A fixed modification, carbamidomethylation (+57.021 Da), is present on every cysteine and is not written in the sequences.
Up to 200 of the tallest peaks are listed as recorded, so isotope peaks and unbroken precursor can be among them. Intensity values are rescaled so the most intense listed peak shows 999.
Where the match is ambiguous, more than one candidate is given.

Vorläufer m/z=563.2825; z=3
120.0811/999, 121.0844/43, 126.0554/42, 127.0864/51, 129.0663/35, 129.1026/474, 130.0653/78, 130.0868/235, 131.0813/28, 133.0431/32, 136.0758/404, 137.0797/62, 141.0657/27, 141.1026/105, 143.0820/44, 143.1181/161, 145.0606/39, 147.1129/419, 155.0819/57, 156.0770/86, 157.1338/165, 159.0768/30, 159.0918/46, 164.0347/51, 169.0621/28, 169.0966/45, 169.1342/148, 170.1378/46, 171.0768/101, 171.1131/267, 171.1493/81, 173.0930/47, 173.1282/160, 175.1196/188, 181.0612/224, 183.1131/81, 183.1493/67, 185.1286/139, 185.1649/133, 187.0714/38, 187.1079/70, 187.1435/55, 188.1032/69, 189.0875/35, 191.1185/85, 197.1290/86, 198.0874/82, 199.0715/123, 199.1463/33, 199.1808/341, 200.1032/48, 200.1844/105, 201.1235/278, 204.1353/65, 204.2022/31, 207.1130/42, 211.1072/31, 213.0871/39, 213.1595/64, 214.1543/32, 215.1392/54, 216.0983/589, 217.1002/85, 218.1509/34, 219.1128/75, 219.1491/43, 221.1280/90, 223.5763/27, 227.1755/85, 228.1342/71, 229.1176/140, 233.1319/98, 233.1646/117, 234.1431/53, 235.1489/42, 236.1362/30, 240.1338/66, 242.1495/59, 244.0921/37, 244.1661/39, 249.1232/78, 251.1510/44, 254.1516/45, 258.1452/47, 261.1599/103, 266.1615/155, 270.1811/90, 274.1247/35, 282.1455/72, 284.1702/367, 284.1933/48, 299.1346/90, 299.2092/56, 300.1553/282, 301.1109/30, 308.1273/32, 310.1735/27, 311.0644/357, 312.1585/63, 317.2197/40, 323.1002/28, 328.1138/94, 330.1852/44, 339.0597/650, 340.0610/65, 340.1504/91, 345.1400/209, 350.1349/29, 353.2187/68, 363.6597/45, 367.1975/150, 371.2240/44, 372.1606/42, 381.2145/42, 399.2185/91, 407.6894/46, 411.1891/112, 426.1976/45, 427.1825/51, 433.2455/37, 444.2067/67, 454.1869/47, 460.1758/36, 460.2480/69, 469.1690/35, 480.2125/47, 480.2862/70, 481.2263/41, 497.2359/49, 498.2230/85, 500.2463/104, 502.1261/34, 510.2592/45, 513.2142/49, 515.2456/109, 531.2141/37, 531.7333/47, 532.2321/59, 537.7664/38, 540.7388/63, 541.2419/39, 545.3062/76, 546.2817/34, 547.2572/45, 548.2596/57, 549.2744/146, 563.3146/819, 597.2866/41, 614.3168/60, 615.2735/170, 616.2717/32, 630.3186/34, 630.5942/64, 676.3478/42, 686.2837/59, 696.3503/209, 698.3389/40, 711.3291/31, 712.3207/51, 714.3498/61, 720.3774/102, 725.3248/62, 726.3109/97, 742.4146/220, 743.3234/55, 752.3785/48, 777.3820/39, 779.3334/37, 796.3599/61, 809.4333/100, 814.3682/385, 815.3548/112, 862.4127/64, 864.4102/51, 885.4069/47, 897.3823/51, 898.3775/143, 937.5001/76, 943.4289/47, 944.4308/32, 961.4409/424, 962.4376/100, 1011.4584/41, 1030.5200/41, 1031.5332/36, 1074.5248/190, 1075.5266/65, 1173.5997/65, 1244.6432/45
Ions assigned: 147.1129 -> y1, 284.1702 -> y2, 200.1032 -> y3(2+), 500.2463 -> y4, 615.2735 -> y5, 743.3234 -> y6, 814.3682 -> y7, 407.6894 -> y7(2+), 961.4409 -> y8, 481.2263 -> y8(2+), 1074.5248 -> y9, 537.7664 -> y9(2+), 1173.5997 -> y10, 1244.6432 -> y11, 216.0983 -> b2, 345.1400 -> b3, 444.2067 -> b4, 515.2456 -> b5, 614.3168 -> b6, 129.1026 -> y1-H2O, 130.0868 -> y1-NH3, 266.1615 -> y2-H2O, 299.1346 -> y5-H2O(2+), 725.3248 -> y6-H2O, 726.3109 -> y6-NH3, 363.6597 -> y6-NH3(2+), 796.3599 -> y7-H2O, 943.4289 -> y8-H2O, 198.0874 -> b2-H2O, 199.0715 -> b2-NH3, 328.1138 -> b3-NH3, 426.1976 -> b4-H2O, 427.1825 -> b4-NH3, 497.2359 -> b5-H2O, 498.2230 -> b5-NH3, 597.2866 -> b6-NH3, 188.1032 -> a2, 270.1811 -> internal VAV, 282.1455 -> internal EVA-H2O, 300.1553 -> internal EVA, 469.1690 -> internal DTDH, 120.0811 -> imm. F, 121.0844 -> imm. F isotope, 217.1002 -> b2 isotope, 616.2717 -> y5 isotope, 944.4308 -> y8-H2O isotope, 962.4376 -> y8 isotope, 1075.5266 -> y9 isotope
Peptide matches:
#1 SQEVAVIFAQDTDHK: very strong
Chemical formula: C73H114N20O26
Calculated monoisotopic mass: 1686.8213 Da
Precursor mass error: +2.6 ppm
Source protein: COP9 signalosome complex subunit 4 (csn-4, Q9N359)
Precursor neutral mass: 1686.826 Da
Order not shown by the fragments: S1-Q2

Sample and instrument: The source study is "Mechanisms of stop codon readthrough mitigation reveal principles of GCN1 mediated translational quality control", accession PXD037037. Species listed for the study: Caenorhabditis elegans and Homo sapiens. Cleavage enzyme: trypsin. MS/MS on Q Exactive HF, fragmentation by HCD.